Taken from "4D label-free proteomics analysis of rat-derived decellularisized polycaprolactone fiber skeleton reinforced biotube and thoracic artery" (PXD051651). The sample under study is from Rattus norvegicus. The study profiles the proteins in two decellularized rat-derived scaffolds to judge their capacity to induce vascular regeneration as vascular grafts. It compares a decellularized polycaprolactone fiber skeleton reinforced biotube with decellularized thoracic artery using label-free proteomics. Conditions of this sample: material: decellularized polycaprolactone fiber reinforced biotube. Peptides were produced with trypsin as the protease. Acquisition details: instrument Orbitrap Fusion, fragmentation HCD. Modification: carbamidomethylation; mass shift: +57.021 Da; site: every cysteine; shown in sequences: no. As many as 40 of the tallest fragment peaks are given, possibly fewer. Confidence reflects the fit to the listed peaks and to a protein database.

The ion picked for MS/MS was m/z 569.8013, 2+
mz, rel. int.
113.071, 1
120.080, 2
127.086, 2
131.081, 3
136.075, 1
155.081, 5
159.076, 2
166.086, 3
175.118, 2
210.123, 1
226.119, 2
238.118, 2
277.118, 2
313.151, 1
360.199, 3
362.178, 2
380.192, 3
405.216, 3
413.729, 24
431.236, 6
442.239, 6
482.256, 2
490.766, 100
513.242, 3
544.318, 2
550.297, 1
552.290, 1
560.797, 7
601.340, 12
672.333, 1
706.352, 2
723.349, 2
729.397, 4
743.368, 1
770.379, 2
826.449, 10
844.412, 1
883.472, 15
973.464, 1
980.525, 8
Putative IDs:
- GTPGPQGIAGQR (confident, 99%)
PTMs: none
Cleavages seen: 9 of 11
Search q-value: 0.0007
From protein: Collagen alpha-1(I) chain (Col1a1, P02454)
Protein positions: 936-947
Species: Rattus norvegicus
Specificity: one end was not made by the enzyme
Order not shown by the fragments: G1-T2, G10-Q11
Annotated peaks: [(127.086, "int. PG-CO"), (131.081, "a2"), (155.081, "int. PG"), (159.076, "b2"), (175.118, "y1"), (226.119, "int. PQ"), (238.118, "b3-H2O"), (313.151, "b4"), (360.199, "y3"), (380.192, "int. PGPQ"), (405.216, "y8-NH3²⁺"), (413.729, "y8²⁺"), (431.236, "y4"), (442.239, "y9²⁺"), (482.256, "y10-NH3²⁺"), (490.766, "y10²⁺"), (544.318, "y5"), (550.297, "int. PGPQGI"), (560.797, "precursor-H2O²⁺"), (601.340, "y6"), (729.397, "y7"), (826.449, "y8"), (883.472, "y9"), (980.525, "y10")]